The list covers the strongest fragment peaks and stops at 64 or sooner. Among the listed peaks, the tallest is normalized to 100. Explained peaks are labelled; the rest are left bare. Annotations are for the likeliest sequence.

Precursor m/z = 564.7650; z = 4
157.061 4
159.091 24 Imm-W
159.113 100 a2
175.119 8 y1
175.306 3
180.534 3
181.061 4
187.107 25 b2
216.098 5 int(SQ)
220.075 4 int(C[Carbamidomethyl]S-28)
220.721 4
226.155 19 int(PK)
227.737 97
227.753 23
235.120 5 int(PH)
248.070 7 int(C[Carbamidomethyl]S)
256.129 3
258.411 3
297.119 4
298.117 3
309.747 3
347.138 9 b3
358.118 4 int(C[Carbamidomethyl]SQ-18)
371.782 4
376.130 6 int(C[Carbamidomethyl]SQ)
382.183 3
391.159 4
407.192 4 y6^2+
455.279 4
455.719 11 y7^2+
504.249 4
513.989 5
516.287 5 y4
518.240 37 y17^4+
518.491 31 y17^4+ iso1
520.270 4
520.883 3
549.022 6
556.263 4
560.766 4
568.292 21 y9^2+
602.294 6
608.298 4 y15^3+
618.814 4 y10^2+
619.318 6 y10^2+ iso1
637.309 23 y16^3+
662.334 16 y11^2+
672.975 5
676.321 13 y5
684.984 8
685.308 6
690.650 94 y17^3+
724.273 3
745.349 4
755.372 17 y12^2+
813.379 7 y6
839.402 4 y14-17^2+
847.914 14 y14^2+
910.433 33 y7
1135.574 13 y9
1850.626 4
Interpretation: SVC[Carbamidomethyl]SQGQWSTPKPHC[Carbamidomethyl]QVNR, 99%
PTMs: carbamidomethylation on C3 and carbamidomethylation on C15; Precursor mass error: -0.7 ppm; Matched intensity: 71%; Bonds covered: 13 of 18; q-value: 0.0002; Neutral mass: 2255.031 Da; Residues the ladder does not order: S1-V2, G6-Q7, P11-K12, Q16-N18

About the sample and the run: Enzyme used for proteolysis: trypsin. MS/MS fragmentation: HCD.